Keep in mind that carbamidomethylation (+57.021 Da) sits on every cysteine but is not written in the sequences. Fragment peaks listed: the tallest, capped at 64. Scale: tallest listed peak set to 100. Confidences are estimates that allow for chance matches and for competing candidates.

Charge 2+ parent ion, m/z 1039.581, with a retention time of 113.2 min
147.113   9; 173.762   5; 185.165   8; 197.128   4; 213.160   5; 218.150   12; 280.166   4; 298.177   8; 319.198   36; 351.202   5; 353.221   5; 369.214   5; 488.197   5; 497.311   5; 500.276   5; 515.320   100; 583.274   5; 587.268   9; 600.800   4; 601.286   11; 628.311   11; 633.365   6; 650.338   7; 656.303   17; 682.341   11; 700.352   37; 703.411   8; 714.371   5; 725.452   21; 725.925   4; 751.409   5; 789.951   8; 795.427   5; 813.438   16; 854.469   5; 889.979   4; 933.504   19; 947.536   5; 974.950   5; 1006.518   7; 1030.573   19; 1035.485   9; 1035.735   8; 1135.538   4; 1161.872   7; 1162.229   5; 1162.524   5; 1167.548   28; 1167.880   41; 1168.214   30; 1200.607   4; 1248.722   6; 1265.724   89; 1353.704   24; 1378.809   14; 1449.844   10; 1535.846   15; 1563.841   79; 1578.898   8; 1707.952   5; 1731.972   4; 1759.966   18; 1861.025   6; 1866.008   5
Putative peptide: VISAEEALPGRTEPIPVTAK (prob. 99%)
Modified residues: none; Explained intensity: 70%; Cleavages seen: 12 of 19; Source protein: Mitochondrial peptide methionine sulfoxide reductase (Msra, Q9D6Y7); Residues: 28-47
Marked peaks: y1 147.113 | a2 185.165 | internal PV 197.128 | b2 213.160 | y2 218.150 | internal PVT-18 280.166 | internal PVT 298.177 | y3 319.198 | b4-18 353.221 | internal PVTA 369.214 | y5-18 497.311 | b5 500.276 | y5 515.320 | y12(2+) 633.365 | b7-18 682.341 | b7 700.352 | y7 725.452 | y15(2+) 789.951 | b8-18 795.427 | b8 813.438 | y16(2+) 854.469 | y17(2+) 889.979 | y18(2+) 933.504 | p-18(2+) 1030.573 | y12 1265.724 | b13 1353.704 | y13 1378.809 | y14 1449.844 | a15 1535.846 | b15 1563.841 | y15 1578.898 | a17 1731.972 | b17 1759.966 | b18 1861.025 | y18 1866.008
Another precursor seems to contribute: FLEEHPGGEEVLREQAGGDATENFEDVGHSTDARELSK (4+, m/z 1039.74): b5 656.303 | y6 703.411 | y9 1006.518 | y11 1200.607

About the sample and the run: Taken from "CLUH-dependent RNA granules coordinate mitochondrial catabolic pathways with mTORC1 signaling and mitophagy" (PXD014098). The sample derives from Mus musculus. Experimental condition: material: primary hepatocytes; genotype: liver-specific Cluh knockout. The peptides come from proteins digested with trypsin. Mass spectrometer: Q Exactive. Fragmentation method: HCD.